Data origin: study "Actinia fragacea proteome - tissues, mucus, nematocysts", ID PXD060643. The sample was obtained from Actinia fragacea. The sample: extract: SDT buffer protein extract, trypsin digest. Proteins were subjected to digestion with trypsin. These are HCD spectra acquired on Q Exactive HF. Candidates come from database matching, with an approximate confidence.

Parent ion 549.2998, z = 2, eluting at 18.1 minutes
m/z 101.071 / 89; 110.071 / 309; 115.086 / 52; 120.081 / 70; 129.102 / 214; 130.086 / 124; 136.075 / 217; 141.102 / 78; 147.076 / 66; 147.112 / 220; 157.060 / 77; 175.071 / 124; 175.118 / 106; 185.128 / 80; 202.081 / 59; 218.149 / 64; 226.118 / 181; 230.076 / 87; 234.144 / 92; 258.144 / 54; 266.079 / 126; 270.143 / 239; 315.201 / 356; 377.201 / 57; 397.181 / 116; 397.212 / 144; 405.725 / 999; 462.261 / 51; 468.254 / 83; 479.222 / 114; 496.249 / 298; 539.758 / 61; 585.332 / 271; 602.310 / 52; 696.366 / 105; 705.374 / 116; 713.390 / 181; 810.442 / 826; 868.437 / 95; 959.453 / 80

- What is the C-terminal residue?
  The residue is lysine (K).

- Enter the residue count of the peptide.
  11 residues in total.

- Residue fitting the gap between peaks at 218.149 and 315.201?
  A gap of 97.052 fits proline (P), residue mass 97.053.

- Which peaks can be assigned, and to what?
  y1+ (147.112); y2+ (218.149); y3+ (315.201); y6+ (585.332); y7+ (713.390); y8+ (810.442); y8++ (405.725); b2+ (175.071); y1-H2O+ (129.102); y1-NH3+ (130.086); y7-NH3+ (696.366); y8-NH3++ (397.212); b2-H2O+ (157.060); b3-H2O+ (270.143); a2+ (147.076); int(PQ) (226.118); int(PQGN) (397.181); int(PQGNV) (496.249); Imm-Q (101.071)

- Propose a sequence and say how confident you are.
  SSLPQGNVPAK
Match probability: 0.99
Other contenders: none in contention

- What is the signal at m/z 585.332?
  The peak at m/z 585.332 is the ion y6+, which here means the last 6 residues (GNVPAK), charge 1+.